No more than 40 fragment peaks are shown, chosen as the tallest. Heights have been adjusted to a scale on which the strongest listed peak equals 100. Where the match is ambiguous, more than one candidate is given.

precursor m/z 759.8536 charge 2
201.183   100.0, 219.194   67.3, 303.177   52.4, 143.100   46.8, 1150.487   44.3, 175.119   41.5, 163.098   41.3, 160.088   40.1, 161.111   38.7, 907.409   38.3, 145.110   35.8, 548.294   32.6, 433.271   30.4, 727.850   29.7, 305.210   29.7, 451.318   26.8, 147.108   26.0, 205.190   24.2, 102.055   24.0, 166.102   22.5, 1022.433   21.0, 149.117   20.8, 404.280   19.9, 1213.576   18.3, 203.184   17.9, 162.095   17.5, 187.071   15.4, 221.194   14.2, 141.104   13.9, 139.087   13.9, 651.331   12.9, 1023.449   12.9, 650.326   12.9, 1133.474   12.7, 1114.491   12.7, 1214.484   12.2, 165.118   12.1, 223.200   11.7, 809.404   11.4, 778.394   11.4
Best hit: (itraq8)-QDFNM(ox)MEQR
Match confidence: 0.50
Runners-up: (itraq8)-QDFNMM(ox)EQR 0.50
These differ only in where the modification sits.
Observed mass: 1517.693 Da
Matched peaks for the first candidate:
* 102.055 = E immonium
* 175.119 = y1
* 303.177 = y2
* 305.210 = whole tag
* 433.271 = b1
* 548.294 = b2
* 727.850 = parent-CH4SO^2
* 809.404 = b4
* 907.409 = y7-CH4SO
* 1022.433 = y8-CH4SO

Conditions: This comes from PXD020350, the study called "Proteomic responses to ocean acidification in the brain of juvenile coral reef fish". The sample was obtained from Acanthochromis polyacanthus. Recorded for this sample: material: whole brain; time: juvenile, 5 weeks old; extract: protein, tryptic peptides, SCX fractionated; mixed channels: control and elevated CO2 (short-term, long-term, inter-generational) for sensitive and tolerant parental phenotypes. Protein digestion was performed with trypsin. The peptides were measured on Q Exactive HF.